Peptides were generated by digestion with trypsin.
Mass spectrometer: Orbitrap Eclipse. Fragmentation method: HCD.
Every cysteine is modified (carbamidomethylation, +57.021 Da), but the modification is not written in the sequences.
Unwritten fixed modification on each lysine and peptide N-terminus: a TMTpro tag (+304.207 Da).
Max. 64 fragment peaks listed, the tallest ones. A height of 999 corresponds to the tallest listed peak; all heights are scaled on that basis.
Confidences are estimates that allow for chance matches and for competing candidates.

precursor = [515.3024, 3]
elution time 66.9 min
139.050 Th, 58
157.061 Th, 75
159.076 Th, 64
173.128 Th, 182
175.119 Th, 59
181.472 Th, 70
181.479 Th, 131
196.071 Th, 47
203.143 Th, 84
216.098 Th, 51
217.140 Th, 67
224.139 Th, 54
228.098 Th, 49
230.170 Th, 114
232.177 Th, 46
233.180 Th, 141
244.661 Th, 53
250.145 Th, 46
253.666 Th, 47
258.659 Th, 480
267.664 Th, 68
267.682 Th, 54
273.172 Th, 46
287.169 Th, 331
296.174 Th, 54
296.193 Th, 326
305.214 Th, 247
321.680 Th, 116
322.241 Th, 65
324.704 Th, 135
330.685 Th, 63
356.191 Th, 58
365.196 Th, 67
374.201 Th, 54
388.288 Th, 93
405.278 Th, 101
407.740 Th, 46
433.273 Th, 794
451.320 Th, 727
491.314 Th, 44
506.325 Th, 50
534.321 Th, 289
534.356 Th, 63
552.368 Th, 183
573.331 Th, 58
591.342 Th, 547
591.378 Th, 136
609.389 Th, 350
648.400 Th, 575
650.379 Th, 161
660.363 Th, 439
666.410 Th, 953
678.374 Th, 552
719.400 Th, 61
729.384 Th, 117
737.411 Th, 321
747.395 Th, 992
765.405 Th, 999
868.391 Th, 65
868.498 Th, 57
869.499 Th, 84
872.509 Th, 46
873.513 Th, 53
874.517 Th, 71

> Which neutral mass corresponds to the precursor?
It comes to 1542.885 Da, via (m/z − 1.00728) × 3.

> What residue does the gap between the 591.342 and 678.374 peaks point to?
The peaks are 87.032 apart, matching serine (S) with residue mass 87.032.

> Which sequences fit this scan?
1. QTGSSIGGTK | 0.99

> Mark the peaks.
y1+ 451.320
y2+ 552.368
y3+ 609.389
y4+ 666.410
b1+ 433.273
b2+ 534.321
b3+ 591.342
b4+ 678.374
b5+ 765.405
y2-H2O+ 534.356
y2-H2O++ 267.682
y3-H2O+ 591.378
y3-H2O++ 296.193
y4-H2O+ 648.400
y4-H2O++ 324.704
b3-H2O+ 573.331
b4-H2O+ 660.363
b5-H2O+ 747.395
a1+ 405.278
a2+ 506.325
a4+ 650.379
a5+ 737.411
int TG 159.076
int GGT 216.098
whole tag 305.214

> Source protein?
TBC1 domain family member 9B (Tbc1d9b, Q5SVR0, Mus musculus), residues 401 to 410.